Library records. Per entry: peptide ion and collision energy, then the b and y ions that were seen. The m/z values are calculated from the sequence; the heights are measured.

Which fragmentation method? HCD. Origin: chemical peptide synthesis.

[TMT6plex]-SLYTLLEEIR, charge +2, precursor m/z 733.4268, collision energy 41
Mz 175.119 intensity 100.0 ann y1
Mz 288.203 intensity 99.0 ann y2
Mz 317.202 intensity 54.0 ann b1
Mz 417.246 intensity 24.0 ann y3
Mz 430.286 intensity 38.0 ann b2
Mz 546.288 intensity 5.0 ann y4
Mz 593.350 intensity 38.0 ann b3
Mz 659.372 intensity 8.0 ann y5
Mz 694.397 intensity 68.0 ann b4
Mz 772.456 intensity 8.0 ann y6
Mz 807.481 intensity 64.0 ann b5
Mz 873.504 intensity 16.0 ann y7
Mz 920.565 intensity 23.0 ann b6
Mz 1036.567 intensity 16.0 ann y8
Mz 1049.608 intensity 20.0 ann b7
Mz 1149.651 intensity 12.0 ann y9
Mz 1178.651 intensity 10.0 ann b8

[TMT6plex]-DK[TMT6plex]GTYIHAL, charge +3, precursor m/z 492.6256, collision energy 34
Mz 132.102 intensity 3.0 ann y1
Mz 203.139 intensity 4.0 ann y2
Mz 340.198 intensity 4.0 ann y3
Mz 345.197 intensity 2.0 ann b1
Mz 430.766 intensity 12.0 ann b4^2
Mz 512.297 intensity 76.0 ann b5^2
Mz 568.839 intensity 100.0 ann b6^2
Mz 637.369 intensity 4.0 ann b7^2
Mz 1023.588 intensity 2.0 ann b5

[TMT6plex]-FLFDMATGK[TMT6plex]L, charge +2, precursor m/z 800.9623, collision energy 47
Mz 377.239 intensity 100.0 ann b1
Mz 489.360 intensity 9.0 ann y2
Mz 490.323 intensity 37.0 ann b2
Mz 546.381 intensity 14.0 ann y3
Mz 637.391 intensity 9.0 ann b3
Mz 647.429 intensity 11.0 ann y4
Mz 718.466 intensity 6.0 ann y5
Mz 752.418 intensity 62.0 ann b4
Mz 849.507 intensity 5.0 ann y6
Mz 883.459 intensity 9.0 ann b5
Mz 954.496 intensity 5.0 ann b6
Mz 964.534 intensity 2.0 ann y7
Mz 1055.543 intensity 1.0 ann b7
Mz 1111.602 intensity 2.0 ann y8
Mz 1224.686 intensity 1.0 ann y9

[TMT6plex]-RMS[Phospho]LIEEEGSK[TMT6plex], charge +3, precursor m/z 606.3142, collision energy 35
Mz 193.639 intensity 9.0 ann b1^2
Mz 259.160 intensity 8.0 ann b2^2
Mz 342.659 intensity 25.0 ann b3^2
Mz 376.276 intensity 94.0 ann y1
Mz 386.271 intensity 9.0 ann b1
Mz 455.743 intensity 28.0 ann b5^2
Mz 463.308 intensity 33.0 ann y2
Mz 520.264 intensity 20.0 ann b6^2
Mz 520.329 intensity 100.0 ann y3
Mz 584.785 intensity 12.0 ann b7^2
Mz 778.414 intensity 53.0 ann y5
Mz 907.457 intensity 58.0 ann y6
Mz 1020.541 intensity 17.0 ann y7
Mz 1133.625 intensity 9.0 ann y8

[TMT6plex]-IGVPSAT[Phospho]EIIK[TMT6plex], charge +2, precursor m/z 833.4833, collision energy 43
Mz 343.254 intensity 38.0 ann b1
Mz 376.276 intensity 60.0 ann y1
Mz 400.276 intensity 100.0 ann b2
Mz 489.360 intensity 32.0 ann y2
Mz 499.344 intensity 60.0 ann b3
Mz 596.397 intensity 3.0 ann b4
Mz 602.444 intensity 14.0 ann y3
Mz 683.429 intensity 6.0 ann b5
Mz 731.486 intensity 7.0 ann y4
Mz 754.466 intensity 5.0 ann b6

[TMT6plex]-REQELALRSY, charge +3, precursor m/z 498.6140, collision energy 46
Mz 182.081 intensity 29.0 ann y1
Mz 193.639 intensity 25.0 ann b1^2
Mz 258.161 intensity 12.0 ann b2^2
Mz 269.113 intensity 17.0 ann y2
Mz 322.190 intensity 15.0 ann b3^2
Mz 386.271 intensity 6.0 ann b1
Mz 386.711 intensity 100.0 ann b4^2
Mz 425.214 intensity 14.0 ann y3
Mz 443.253 intensity 60.0 ann b5^2
Mz 478.772 intensity 76.0 ann b6^2
Mz 515.314 intensity 59.0 ann b2
Mz 535.314 intensity 11.0 ann b7^2
Mz 538.298 intensity 30.0 ann y4
Mz 609.336 intensity 72.0 ann y5
Mz 722.420 intensity 29.0 ann y6
Mz 772.415 intensity 31.0 ann b4
Mz 851.462 intensity 15.0 ann y7
Mz 885.499 intensity 22.0 ann b5
Mz 956.536 intensity 24.0 ann b6
Mz 979.521 intensity 7.0 ann y8

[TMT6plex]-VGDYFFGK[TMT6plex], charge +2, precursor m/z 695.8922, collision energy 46
Mz 329.239 intensity 19.0 ann b1
Mz 376.276 intensity 13.0 ann y1
Mz 386.260 intensity 10.0 ann b2
Mz 433.297 intensity 23.0 ann y2
Mz 501.287 intensity 100.0 ann b3
Mz 580.366 intensity 15.0 ann y3
Mz 664.350 intensity 19.0 ann b4
Mz 727.434 intensity 7.0 ann y4
Mz 811.419 intensity 8.0 ann b5
Mz 890.497 intensity 5.0 ann y5
Mz 958.487 intensity 1.0 ann b6
Mz 1062.546 intensity 2.0 ann y7

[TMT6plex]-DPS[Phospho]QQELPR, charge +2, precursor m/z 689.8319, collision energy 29
Mz 175.119 intensity 7.0 ann y1
Mz 272.172 intensity 16.0 ann y2
Mz 345.197 intensity 100.0 ann b1
Mz 385.256 intensity 17.0 ann y3
Mz 442.250 intensity 1.0 ann b2
Mz 514.298 intensity 4.0 ann y4
Mz 642.357 intensity 5.0 ann y5
Mz 770.416 intensity 7.0 ann y6
Mz 994.408 intensity 3.0 ann b6
Mz 1034.467 intensity 9.0 ann y8
Mz 1107.492 intensity 5.0 ann b7

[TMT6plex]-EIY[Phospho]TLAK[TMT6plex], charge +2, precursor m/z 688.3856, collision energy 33
Mz 359.213 intensity 100.0 ann b1
Mz 376.276 intensity 82.0 ann y1
Mz 447.313 intensity 58.0 ann y2
Mz 472.297 intensity 43.0 ann b2
Mz 560.397 intensity 25.0 ann y3
Mz 661.445 intensity 31.0 ann y4
Mz 715.327 intensity 25.0 ann b3
Mz 816.374 intensity 15.0 ann b4
Mz 904.474 intensity 35.0 ann y5
Mz 929.458 intensity 31.0 ann b5
Mz 1000.495 intensity 45.0 ann b6
Mz 1017.558 intensity 47.0 ann y6

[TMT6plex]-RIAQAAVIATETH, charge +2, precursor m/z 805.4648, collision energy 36
Mz 156.077 intensity 100.0 ann y1
Mz 257.124 intensity 35.0 ann y2
Mz 386.167 intensity 5.0 ann y3
Mz 386.271 intensity 4.0 ann b1
Mz 420.766 intensity 15.0 ann b6^2
Mz 470.301 intensity 37.0 ann b7^2
Mz 487.215 intensity 7.0 ann y4
Mz 526.843 intensity 23.0 ann b8^2
Mz 558.252 intensity 8.0 ann y5
Mz 562.361 intensity 20.0 ann b9^2
Mz 612.885 intensity 9.0 ann b10^2
Mz 671.336 intensity 2.0 ann y6
Mz 677.406 intensity 8.0 ann b11^2
Mz 698.451 intensity 2.0 ann b4
Mz 727.930 intensity 2.0 ann b12^2
Mz 769.488 intensity 3.0 ann b5
Mz 840.525 intensity 10.0 ann b6
Mz 939.594 intensity 18.0 ann b7
Mz 1052.678 intensity 8.0 ann b8
Mz 1123.715 intensity 7.0 ann b9
Mz 1224.763 intensity 2.0 ann b10
Mz 1353.805 intensity 14.0 ann b11
Mz 1454.853 intensity 5.0 ann b12

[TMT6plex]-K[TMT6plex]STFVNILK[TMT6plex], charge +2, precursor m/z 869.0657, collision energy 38
Mz 376.276 intensity 100.0 ann y1
Mz 461.792 intensity 6.0 ann b4^2
Mz 489.360 intensity 49.0 ann y2
Mz 511.326 intensity 10.0 ann b5^2
Mz 568.347 intensity 59.0 ann b6^2
Mz 587.428 intensity 45.0 ann b1
Mz 602.444 intensity 14.0 ann y3
Mz 624.889 intensity 20.0 ann b7^2
Mz 674.460 intensity 13.0 ann b2
Mz 681.431 intensity 6.0 ann b8^2
Mz 716.487 intensity 26.0 ann y4
Mz 775.508 intensity 17.0 ann b3
Mz 815.555 intensity 11.0 ann y5
Mz 922.576 intensity 25.0 ann b4
Mz 962.624 intensity 11.0 ann y6
Mz 1021.645 intensity 23.0 ann b5
Mz 1063.671 intensity 13.0 ann y7
Mz 1135.688 intensity 55.0 ann b6
Mz 1150.703 intensity 26.0 ann y8
Mz 1248.772 intensity 28.0 ann b7
Mz 1361.856 intensity 21.0 ann b8